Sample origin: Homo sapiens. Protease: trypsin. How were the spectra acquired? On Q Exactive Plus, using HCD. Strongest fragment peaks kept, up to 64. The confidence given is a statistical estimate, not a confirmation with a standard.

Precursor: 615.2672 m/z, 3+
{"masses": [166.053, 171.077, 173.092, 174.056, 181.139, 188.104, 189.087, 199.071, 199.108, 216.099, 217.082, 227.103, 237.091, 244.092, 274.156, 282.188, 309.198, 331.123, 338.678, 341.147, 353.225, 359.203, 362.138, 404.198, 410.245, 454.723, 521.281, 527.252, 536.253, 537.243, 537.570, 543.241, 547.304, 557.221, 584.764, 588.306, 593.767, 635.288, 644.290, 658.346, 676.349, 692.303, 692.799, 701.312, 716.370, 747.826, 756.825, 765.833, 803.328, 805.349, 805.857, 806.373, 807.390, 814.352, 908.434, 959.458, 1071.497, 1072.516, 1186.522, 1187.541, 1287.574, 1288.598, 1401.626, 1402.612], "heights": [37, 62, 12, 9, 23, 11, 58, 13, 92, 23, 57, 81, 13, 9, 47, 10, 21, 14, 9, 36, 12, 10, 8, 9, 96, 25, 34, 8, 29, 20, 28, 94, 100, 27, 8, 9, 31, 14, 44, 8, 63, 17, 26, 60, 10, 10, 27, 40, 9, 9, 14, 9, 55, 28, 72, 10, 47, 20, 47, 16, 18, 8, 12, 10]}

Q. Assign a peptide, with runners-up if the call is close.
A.
1. TDPENTDYTMEHGATR(+6.02): near certain

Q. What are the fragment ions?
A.
* 173.092 = internal AT
* 181.139 = y1
* 188.104 = internal NT-CO
* 189.087 = a2
* 199.071 = b2-H2O
* 199.108 = internal PE-CO
* 216.099 = internal NT
* 217.082 = b2
* 227.103 = internal PE
* 244.092 = internal EN
* 274.156 = y5(2+)
* 282.188 = y2
* 331.123 = internal NTD
* 338.678 = y6(2+)
* 341.147 = internal PEN
* 353.225 = y3
* 362.138 = internal TME
* 404.198 = y7(2+)
* 410.245 = y4
* 454.723 = y8(2+)
* 527.252 = y9-H2O(2+)
* 536.253 = y9(2+)
* 543.241 = y14(3+)
* 547.304 = y5
* 557.221 = b5
* 584.764 = y10-H2O(2+)
* 593.767 = y10(2+)
* 635.288 = y11-H2O(2+)
* 644.290 = y11(2+)
* 676.349 = y6
* 692.303 = y12-H2O(2+)
* 692.799 = y12-NH3(2+)
* 701.312 = y12(2+)
* 756.825 = y13-H2O(2+)
* 765.833 = y13(2+)
* 805.349 = y14-H2O(2+)
* 805.857 = y14-H2O(2+)+i
* 807.390 = y7
* 908.434 = y8
* 1071.497 = y9
* 1186.522 = y10
* 1287.574 = y11
* 1401.626 = y12